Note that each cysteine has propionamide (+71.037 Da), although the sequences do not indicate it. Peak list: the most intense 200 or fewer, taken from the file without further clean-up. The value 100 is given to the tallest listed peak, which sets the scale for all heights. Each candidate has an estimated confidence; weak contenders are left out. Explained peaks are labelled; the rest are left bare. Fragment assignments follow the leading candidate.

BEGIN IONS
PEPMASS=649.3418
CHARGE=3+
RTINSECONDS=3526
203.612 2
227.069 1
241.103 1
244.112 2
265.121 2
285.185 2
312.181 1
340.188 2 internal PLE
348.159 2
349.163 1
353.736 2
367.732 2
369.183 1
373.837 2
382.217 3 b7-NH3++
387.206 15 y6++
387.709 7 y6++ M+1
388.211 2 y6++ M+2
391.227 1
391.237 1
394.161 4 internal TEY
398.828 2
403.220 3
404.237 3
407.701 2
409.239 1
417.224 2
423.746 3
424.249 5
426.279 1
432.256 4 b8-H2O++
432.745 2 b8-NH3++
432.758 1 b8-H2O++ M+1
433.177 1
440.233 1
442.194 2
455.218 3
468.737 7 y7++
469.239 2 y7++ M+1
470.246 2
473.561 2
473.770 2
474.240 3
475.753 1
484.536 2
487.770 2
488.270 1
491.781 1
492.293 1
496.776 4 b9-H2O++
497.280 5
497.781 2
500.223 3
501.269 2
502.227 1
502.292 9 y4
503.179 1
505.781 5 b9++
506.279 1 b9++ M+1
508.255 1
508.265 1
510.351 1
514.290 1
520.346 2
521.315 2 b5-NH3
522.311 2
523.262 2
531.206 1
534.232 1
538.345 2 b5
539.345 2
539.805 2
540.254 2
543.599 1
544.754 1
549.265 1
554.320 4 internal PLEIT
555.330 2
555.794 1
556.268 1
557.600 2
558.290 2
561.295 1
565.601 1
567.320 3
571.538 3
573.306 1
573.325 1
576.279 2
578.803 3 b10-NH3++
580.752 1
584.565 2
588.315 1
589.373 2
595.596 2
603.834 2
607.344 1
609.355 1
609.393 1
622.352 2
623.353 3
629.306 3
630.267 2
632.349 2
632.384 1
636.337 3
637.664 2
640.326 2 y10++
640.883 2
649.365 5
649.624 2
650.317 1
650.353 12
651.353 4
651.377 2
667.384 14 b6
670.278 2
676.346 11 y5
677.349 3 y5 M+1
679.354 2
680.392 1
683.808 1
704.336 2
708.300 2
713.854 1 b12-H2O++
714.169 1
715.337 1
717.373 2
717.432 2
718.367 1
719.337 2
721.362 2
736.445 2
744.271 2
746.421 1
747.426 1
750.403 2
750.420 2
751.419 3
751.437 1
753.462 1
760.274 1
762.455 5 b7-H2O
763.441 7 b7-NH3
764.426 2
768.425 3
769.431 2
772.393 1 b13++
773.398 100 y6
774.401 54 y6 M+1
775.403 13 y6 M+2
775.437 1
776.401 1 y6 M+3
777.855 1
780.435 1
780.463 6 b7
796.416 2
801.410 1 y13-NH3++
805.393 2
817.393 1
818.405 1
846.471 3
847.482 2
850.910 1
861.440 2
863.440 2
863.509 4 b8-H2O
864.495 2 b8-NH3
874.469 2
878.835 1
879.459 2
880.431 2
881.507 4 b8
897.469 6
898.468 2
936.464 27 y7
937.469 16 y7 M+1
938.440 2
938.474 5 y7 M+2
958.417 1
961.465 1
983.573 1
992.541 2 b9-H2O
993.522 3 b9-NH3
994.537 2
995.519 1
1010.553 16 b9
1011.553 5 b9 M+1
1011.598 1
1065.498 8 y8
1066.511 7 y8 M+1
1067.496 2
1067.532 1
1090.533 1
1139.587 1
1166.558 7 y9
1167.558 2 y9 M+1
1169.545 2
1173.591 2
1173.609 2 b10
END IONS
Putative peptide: QKAPLEITEYPCVEVR
Probability: 90%
Competing matches: nothing close
Formula: C86H140N22O27S | Calculated monoisotopic mass: 1944.9979 Da | Explained intensity: 59% | Species: Homo sapiens | Observed mass: 1945.004 Da

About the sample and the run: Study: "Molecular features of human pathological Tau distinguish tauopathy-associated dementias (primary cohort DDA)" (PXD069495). The specimen is from Homo sapiens. Sample conditions: material: cerebral cortex; clinical group: Alzheimer disease; extract: sarkosyl-insoluble fraction. Cleavage enzyme: trypsin. What were the spectra measured on? timsTOF Pro.